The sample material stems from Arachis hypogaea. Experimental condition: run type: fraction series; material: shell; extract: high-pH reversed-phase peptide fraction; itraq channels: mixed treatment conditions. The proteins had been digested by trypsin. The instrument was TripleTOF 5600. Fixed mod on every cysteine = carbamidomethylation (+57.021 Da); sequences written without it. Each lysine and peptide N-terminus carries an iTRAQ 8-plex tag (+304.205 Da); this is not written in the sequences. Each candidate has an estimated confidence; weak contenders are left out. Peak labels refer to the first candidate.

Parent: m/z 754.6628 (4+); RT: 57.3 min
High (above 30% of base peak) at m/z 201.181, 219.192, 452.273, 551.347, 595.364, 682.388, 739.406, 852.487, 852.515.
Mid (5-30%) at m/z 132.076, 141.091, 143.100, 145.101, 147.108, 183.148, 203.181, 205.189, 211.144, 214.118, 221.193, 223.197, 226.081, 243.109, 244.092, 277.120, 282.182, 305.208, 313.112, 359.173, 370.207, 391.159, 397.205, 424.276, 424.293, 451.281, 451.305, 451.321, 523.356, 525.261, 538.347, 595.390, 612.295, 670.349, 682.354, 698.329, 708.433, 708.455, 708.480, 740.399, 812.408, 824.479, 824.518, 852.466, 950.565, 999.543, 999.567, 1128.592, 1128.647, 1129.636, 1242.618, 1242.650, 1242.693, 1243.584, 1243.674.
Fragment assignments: y1 451.321, y2 538.347, y3 595.364, y4 708.455, y6 950.565, b1 452.273, b2 551.347, b3 682.388, b4 739.406, b5 852.487, b6 999.567, b7 1128.592, b8 1242.650, a1 424.293, a2 523.356, int. PL-CO 183.148, int. PL 211.144, int. VN 214.118, int. EN-H2O 226.081, int. NQ 243.109, int. EN 244.092, int. FEN 391.159, int. PLAD 397.205, int. PLADQ 525.261, int. PLADQS 612.295
Sequence: FVMGLFENPLADQSLVNQLGSK
Estimated probability: 0.99
Next best: none
Chemical formula: C122[13C]14H219N33[15N]2O39S
Calculated mass: 3014.6361 Da
Precursor mass error: -4.6 ppm
Matched intensity: 59%
Residues the ladder does not order: P9-V16, N17-Q18